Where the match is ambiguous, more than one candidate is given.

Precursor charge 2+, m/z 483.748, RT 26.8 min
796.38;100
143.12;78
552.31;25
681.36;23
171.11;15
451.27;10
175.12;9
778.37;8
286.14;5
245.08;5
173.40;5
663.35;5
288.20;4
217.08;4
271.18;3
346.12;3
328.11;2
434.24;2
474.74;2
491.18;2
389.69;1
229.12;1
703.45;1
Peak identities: 175.12 (y1); 288.20 (y2); 451.27 (y3); 552.31 (y4); 681.36 (y5); 796.38 (y6); 171.11 (b2); 286.14 (b3); 271.18 (y2-NH3); 434.24 (y3-NH3); 663.35 (y5-H2O); 778.37 (y6-H2O); 389.69 (y6-H2O^2); 143.12 (a2); 474.74 (parent-H2O^2); 217.08 (DE-CO internal); 229.12 (ID internal); 245.08 (DE internal); 328.11 (DET-H2O internal); 346.12 (DET internal)
Rank 1: GIDETYLR (very high)
Modified residues: none
Molecular formula: C42H67N11O15
Intensity explained: 98%
From protein: Alternative oxidase (FEAC_08720, A0A0D8FVW5)
Organism: Ferrimicrobium acidiphilum
Order taken from the database: G1-I2

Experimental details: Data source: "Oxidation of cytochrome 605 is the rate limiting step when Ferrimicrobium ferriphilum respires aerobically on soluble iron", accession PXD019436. Sample from Ferrimicrobium acidiphilum DSM 19497. Experimental condition: run type: fraction series; strain: DSM 19497; material: cells; fraction: basic reverse phase fraction 05. Proteins were cut into peptides with trypsin. MS instrument: Orbitrap Fusion | fragmentation: HCD.